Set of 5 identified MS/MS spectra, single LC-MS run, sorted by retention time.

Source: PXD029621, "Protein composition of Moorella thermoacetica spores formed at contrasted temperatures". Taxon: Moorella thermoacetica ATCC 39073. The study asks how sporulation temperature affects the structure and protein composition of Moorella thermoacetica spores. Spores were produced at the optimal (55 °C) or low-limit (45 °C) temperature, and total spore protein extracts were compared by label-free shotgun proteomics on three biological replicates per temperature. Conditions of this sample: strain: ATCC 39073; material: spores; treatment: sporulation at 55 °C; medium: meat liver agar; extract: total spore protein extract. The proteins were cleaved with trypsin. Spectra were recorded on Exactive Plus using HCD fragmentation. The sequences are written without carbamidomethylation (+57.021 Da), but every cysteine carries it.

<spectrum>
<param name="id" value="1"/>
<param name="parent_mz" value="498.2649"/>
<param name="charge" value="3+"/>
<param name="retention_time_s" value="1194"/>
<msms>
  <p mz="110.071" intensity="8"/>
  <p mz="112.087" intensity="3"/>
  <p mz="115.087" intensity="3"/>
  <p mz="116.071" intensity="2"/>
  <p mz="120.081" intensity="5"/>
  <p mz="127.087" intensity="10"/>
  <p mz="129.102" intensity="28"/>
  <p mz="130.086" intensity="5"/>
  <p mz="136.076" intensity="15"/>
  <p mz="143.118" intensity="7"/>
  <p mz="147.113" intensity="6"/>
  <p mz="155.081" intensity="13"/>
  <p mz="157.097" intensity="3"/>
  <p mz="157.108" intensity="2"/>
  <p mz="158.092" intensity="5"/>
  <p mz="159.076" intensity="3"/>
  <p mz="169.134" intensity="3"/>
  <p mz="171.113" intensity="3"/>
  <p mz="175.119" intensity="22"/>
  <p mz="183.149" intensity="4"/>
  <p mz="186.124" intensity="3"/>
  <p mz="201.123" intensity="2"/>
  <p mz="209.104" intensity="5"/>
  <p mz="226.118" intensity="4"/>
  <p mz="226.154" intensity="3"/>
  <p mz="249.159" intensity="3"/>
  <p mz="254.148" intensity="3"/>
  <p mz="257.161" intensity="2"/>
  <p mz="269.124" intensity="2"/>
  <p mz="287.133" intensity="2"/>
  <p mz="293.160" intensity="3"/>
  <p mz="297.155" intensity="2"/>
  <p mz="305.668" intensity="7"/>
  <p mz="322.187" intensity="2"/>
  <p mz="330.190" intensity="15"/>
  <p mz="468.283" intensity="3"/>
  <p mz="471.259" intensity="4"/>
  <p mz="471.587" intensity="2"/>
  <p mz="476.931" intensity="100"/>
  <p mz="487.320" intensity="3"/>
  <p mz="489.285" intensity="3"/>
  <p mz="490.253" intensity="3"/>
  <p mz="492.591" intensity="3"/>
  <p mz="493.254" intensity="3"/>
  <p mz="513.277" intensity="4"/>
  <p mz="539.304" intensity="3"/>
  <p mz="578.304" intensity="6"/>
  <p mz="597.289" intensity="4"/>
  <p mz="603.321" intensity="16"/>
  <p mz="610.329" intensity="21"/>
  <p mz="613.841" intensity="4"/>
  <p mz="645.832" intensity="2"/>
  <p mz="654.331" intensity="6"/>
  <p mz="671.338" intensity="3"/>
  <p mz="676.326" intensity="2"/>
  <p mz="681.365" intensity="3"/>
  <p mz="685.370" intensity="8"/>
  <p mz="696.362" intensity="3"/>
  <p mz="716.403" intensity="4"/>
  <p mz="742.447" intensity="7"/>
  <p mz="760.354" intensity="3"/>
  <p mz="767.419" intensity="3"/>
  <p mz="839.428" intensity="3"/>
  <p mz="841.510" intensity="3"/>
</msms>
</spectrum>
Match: RRPGM[Oxidation]YIGNTGVR, probability 90%
Calculated monoisotopic mass: 1491.7729 Da
Precursor mass error: +0.0 ppm
Explained intensity: 41%
Bonds covered: 4 of 12
Order not shown by the fragments: P3-Y6, G8-V12
Peak assignments:
112.087 → imm(R-NH3)
136.076 → imm(Y)
157.108 → b(2)^2+
158.092 → y(1)-NH3
175.119 → y(1)
257.161 → y(2)-NH3
293.160 → y(6)-H2O^2+
476.931 → precursor-CH4SO^3+
492.591 → precursor-NH3^3+
597.289 → b(5)-NH3
603.321 → y(6)
716.403 → y(7)
760.354 → b(6)-NH3

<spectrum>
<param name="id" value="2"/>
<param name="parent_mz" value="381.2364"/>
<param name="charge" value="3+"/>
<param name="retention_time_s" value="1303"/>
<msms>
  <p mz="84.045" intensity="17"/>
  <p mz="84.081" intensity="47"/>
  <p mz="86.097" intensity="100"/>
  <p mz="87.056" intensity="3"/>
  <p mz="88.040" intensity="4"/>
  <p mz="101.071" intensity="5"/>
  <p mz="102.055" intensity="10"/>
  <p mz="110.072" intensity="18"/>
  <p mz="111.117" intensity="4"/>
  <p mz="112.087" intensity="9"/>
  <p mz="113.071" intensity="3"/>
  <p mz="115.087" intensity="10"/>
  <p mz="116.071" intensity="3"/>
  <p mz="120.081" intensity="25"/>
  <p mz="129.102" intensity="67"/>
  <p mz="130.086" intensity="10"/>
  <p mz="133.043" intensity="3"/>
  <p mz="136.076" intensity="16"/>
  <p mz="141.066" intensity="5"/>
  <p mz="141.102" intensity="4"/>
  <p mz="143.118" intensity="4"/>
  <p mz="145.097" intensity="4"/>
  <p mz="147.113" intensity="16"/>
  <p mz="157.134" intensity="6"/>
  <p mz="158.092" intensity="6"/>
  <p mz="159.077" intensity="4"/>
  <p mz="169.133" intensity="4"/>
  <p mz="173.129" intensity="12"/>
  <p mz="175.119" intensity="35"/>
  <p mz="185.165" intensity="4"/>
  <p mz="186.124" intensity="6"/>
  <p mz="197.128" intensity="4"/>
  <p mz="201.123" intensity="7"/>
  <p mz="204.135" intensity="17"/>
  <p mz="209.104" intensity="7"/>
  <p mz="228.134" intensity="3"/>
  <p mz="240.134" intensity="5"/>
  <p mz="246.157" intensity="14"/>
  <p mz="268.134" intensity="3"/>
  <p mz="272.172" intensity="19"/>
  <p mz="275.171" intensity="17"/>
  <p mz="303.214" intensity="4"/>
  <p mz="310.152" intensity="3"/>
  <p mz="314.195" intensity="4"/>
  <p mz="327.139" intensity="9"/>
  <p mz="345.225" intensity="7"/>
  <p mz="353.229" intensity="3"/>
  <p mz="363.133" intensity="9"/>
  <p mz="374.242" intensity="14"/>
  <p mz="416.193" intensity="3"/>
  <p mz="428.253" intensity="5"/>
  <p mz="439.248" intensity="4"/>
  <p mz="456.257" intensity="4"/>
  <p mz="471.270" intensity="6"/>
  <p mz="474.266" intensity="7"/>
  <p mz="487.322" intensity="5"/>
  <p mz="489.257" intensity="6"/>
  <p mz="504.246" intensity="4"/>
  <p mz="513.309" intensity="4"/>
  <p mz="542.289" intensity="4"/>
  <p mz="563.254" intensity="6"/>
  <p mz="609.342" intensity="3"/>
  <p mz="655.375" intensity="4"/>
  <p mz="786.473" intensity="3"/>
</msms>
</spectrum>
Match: VQKGEIIVAGK, probability 99%
Calculated monoisotopic mass: 1140.6867 Da
Precursor mass error: +0.6 ppm
Explained intensity: 52%
Bonds covered: 8 of 10
Taxon: Moorella thermoacetica
Order not shown by the fragments: V1-Q2, G4-E5
Peak assignments:
84.045 → imm(E-H2O)
84.081 → imm(K-NH3)
86.097 → imm(L/I)
101.071 → imm(Q)
102.055 → imm(E)
129.102 → y(1)-H2O
130.086 → y(1)-NH3
147.113 → y(1)
186.124 → y(2)-H2O
204.135 → y(2)
228.134 → b(2)
275.171 → y(3)
374.242 → y(4)
428.253 → int KGEI
487.322 → y(5)
513.309 → y(10)-NH3^2+
542.289 → b(5)
655.375 → b(6)
786.473 → y(8)

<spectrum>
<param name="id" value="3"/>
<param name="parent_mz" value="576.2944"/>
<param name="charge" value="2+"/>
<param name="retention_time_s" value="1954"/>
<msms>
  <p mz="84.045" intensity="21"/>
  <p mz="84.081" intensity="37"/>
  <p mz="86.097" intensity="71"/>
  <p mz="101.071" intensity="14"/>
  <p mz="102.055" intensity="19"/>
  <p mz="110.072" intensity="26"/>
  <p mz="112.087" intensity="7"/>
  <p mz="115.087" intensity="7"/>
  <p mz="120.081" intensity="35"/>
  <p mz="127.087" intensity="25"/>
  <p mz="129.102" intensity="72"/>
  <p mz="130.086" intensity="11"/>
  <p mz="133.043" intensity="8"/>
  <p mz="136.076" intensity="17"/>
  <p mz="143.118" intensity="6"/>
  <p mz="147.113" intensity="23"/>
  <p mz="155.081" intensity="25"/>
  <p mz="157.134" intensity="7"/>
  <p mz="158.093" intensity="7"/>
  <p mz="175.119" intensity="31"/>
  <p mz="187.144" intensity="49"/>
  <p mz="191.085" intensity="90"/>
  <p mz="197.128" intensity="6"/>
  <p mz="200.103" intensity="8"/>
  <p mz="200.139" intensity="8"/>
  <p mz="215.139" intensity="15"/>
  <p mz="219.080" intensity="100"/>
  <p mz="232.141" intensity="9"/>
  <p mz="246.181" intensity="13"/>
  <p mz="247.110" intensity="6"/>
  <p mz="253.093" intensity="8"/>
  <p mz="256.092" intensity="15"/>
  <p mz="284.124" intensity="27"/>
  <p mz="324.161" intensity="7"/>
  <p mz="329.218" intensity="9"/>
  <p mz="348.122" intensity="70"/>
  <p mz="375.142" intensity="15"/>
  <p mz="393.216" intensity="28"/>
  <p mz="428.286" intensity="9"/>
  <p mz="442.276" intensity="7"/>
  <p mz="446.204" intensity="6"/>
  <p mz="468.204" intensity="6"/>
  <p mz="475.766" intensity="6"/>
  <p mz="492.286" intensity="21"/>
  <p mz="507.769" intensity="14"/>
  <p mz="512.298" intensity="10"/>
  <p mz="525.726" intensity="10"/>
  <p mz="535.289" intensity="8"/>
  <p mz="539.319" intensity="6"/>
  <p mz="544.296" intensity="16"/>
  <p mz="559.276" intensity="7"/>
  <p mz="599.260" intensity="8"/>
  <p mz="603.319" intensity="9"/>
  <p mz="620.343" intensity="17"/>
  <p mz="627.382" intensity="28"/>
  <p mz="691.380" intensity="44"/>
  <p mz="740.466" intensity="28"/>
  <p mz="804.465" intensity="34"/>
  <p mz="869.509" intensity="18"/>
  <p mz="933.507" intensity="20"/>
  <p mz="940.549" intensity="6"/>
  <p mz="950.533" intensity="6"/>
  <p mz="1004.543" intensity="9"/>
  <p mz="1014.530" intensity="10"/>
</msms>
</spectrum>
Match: M[Oxidation]AELAQVM[Oxidation]VK, probability 99%
Calculated monoisotopic mass: 1150.5726 Da
Precursor mass error: +1.4 ppm
Explained intensity: 69%
Bonds covered: 9 of 9
Order not shown by the fragments: none
Peak assignments:
84.045 → imm(E-H2O)
84.081 → imm(K-NH3)
86.097 → imm(L/I)
101.071 → imm(Q)
102.055 → imm(E)
129.102 → y(1)-H2O
130.086 → y(1)-NH3
147.113 → y(1)
155.081 → b(2)-CH4SO
191.085 → a(2)
200.103 → int AQ
219.080 → b(2)
246.181 → y(2)
247.110 → int VM[Oxidation]
284.124 → b(3)-CH4SO
329.218 → y(3)-CH4SO
348.122 → b(3)
393.216 → y(3)
428.286 → y(4)-CH4SO
446.204 → int AQVM[Oxidation]
492.286 → y(4)
544.296 → precursor-CH4SO^2+
603.319 → y(5)-NH3
620.343 → y(5)
627.382 → y(6)-CH4SO
691.380 → y(6)
740.466 → y(7)-CH4SO
804.465 → y(7)
869.509 → y(8)-CH4SO
933.507 → y(8)
940.549 → y(9)-CH4SO
1004.543 → y(9)

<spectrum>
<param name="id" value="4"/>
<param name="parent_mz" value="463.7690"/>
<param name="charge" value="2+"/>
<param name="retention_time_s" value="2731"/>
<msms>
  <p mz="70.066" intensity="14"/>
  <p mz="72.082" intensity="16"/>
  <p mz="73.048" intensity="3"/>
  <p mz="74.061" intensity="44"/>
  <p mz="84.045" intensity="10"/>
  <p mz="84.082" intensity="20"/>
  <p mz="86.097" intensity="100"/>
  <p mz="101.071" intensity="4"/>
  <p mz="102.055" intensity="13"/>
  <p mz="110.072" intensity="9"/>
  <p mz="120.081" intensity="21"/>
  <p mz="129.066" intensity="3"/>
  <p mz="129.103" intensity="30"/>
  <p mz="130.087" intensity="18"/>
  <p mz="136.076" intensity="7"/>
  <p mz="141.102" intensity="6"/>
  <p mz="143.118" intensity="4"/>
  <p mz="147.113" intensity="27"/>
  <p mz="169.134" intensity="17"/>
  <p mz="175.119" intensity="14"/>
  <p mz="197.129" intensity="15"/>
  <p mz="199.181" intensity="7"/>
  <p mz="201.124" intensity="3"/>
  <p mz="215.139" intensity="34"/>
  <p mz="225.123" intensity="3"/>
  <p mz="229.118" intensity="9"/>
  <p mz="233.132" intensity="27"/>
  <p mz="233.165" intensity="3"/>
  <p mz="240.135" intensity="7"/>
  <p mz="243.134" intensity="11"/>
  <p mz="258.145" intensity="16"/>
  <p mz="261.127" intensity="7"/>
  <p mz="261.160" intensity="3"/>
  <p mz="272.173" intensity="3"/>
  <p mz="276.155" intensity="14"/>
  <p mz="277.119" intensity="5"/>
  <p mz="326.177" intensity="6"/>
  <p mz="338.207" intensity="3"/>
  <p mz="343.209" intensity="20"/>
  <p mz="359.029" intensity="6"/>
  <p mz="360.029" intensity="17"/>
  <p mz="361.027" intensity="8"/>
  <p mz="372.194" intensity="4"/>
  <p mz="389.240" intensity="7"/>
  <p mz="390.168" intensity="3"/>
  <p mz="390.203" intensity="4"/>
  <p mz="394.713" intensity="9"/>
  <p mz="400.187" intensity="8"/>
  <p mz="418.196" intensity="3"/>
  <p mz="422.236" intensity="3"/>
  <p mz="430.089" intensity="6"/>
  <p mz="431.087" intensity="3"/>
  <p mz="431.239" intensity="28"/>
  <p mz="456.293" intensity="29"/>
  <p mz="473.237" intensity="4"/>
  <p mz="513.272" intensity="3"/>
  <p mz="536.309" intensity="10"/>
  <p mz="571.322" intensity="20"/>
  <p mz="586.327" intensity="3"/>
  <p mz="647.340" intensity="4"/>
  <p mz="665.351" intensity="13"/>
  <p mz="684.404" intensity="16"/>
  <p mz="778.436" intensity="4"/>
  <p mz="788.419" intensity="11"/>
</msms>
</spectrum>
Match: EILDLPAR, probability 99%
Calculated monoisotopic mass: 925.5233 Da
Precursor mass error: +0.2 ppm
Explained intensity: 36%
Bonds covered: 5 of 7
Order not shown by the fragments: E1-I2, P6-A7
Peak assignments:
70.066 → imm(P)
84.045 → imm(E-H2O)
86.097 → imm(L/I)
102.055 → a(1)
175.119 → y(1)
215.139 → a(2)
225.123 → b(2)-H2O
243.134 → b(2)
338.207 → b(3)-H2O
343.209 → y(3)
456.293 → y(4)
571.322 → y(5)
684.404 → y(6)
Probably co-isolated: M[Oxidation]LEFLEK/2 at m/z 463.24, with y(1) 147.113, b(2) 261.127, y(2) 276.155, y(3) 389.240, b(3) 390.168, y(4) 536.309, y(5) 665.351, y(6) 778.436

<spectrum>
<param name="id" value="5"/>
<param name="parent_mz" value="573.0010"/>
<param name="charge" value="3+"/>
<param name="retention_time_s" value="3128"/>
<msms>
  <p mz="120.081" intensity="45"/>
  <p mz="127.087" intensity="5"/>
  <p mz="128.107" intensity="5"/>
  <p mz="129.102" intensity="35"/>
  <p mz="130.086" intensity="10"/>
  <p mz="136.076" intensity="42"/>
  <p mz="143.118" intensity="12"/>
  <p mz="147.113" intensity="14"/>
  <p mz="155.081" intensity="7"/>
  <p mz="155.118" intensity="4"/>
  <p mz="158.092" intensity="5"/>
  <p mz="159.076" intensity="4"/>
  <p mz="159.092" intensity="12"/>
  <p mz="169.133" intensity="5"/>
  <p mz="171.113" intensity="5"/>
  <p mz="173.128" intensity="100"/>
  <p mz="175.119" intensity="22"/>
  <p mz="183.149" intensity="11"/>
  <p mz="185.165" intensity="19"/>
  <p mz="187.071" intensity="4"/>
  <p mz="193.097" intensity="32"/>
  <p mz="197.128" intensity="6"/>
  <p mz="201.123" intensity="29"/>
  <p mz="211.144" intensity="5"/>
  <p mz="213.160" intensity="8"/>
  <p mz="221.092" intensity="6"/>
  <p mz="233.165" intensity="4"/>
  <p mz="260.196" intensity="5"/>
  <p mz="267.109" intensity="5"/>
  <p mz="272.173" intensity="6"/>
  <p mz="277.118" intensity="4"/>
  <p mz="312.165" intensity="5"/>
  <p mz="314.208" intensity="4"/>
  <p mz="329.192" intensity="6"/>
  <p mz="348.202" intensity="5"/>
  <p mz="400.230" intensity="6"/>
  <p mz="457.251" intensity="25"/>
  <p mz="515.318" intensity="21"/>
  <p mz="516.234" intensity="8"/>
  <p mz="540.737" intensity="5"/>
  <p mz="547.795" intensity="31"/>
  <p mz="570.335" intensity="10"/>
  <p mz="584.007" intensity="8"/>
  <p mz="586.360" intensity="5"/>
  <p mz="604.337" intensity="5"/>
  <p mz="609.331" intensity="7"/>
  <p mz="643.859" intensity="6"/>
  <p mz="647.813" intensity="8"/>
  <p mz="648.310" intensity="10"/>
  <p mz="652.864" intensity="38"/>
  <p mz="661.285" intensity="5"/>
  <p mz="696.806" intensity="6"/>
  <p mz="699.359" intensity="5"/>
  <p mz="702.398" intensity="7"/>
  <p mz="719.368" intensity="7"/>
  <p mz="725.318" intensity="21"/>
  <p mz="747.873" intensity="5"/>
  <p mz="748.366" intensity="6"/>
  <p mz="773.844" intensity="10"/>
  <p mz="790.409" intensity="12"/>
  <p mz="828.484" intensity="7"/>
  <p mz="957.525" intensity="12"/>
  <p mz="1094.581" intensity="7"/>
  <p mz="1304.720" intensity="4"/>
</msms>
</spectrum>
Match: TVIVPLHEELAPGTLK, probability 99%
Calculated monoisotopic mass: 1715.9822 Da
Precursor mass error: -0.6 ppm
Explained intensity: 44%
Bonds covered: 11 of 15
Taxon: Moorella thermoacetica
Order not shown by the fragments: T1-V2, E9-L10, P12-T14
Peak assignments:
129.102 → y(1)-H2O
130.086 → y(1)-NH3
147.113 → y(1)
173.128 → a(2)
201.123 → b(2)
260.196 → y(2)
314.208 → b(3)
348.202 → int PLH
515.318 → y(5)
547.795 → y(10)^2+
586.360 → y(6)
604.337 → y(11)^2+
643.859 → y(12)-H2O^2+
652.864 → y(12)^2+
702.398 → y(13)^2+
719.368 → int PLHEEL
828.484 → y(8)
957.525 → y(9)
1094.581 → y(10)
1304.720 → y(12)